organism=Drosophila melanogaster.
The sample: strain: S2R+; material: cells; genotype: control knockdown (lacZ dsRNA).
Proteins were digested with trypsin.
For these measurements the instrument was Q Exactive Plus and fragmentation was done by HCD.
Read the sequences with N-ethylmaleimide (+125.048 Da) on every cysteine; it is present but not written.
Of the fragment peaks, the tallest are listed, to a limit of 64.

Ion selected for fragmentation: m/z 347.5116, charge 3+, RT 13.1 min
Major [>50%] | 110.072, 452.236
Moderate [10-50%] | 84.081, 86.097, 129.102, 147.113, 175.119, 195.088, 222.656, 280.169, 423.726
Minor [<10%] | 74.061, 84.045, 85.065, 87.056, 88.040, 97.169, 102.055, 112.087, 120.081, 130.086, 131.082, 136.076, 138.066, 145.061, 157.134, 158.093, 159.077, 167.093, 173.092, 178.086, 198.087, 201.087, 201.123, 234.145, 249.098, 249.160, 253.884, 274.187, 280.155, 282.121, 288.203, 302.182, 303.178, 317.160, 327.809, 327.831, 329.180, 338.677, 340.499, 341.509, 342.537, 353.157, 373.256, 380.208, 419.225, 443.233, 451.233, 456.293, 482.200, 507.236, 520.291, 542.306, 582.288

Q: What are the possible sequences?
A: HGSAEDRIR
Estimated confidence: 0.99

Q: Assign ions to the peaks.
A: 84.045 -> imm(E-H2O); 86.097 -> imm(L/I); 88.040 -> imm(D); 102.055 -> imm(E); 110.072 -> imm(H); 112.087 -> imm(R-NH3); 131.082 -> int(SA-CO); 145.061 -> int(GS); 158.093 -> y(1)-NH3; 159.077 -> int(SA); 167.093 -> a(2); 173.092 -> int(AE-CO); 175.119 -> y(1); 195.088 -> b(2); 201.087 -> int(AE); 222.656 -> y(3)++; 280.169 -> y(4)++; 282.121 -> b(3); 288.203 -> y(2); 341.509 -> p-H2O+++; 353.157 -> b(4); 380.208 -> y(6)++; 423.726 -> y(7)++; 443.233 -> y(8)-H2O++; 452.236 -> y(8)++; 482.200 -> b(5); 542.306 -> y(4)-NH3

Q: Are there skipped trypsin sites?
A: Missed cleavages: 1; C-terminal to R7.